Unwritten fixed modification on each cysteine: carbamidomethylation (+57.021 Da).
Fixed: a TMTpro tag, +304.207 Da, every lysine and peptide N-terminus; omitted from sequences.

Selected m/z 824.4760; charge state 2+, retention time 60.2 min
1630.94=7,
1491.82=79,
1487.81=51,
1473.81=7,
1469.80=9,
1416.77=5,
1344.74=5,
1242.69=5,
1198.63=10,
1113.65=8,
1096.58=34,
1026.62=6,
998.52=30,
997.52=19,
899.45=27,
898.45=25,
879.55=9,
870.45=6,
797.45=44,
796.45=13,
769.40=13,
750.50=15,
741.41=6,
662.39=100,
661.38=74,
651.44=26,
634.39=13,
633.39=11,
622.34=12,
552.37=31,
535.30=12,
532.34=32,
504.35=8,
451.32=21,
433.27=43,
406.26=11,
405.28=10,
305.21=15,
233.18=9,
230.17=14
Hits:
* TESFEVVTK (prob. 0.99)
Formula: C62[13C]14H124N12[15N]4O23; Calculated mass: 1646.9376 Da; Error: -0.1 ppm; Share of listed intensity explained: 34%; Bonds covered: 8 of 8; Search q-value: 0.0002
Peak identities:
  305.21 intact tag
  406.26 b1
  451.32 y1
  535.30 b2
  552.37 y2
  622.34 b3
  651.44 y3
  741.41 a4
  750.50 y4
  769.40 b4
  870.45 a5
  879.55 y5
  898.45 b5
  899.45 b5 isotope
  997.52 b6
  1026.62 y6
  1096.58 b7
  1113.65 y7
  1242.69 y8

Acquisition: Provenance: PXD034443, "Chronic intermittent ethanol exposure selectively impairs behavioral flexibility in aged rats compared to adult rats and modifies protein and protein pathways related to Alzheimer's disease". The sample was prepared from Rattus norvegicus. Sample conditions: material: hippocampus; time: aged (70 weeks old at start); tmt mix: ethanol gavage and water gavage rats; fraction: 24. Digestion was done with trypsin. The data come from Q Exactive HF.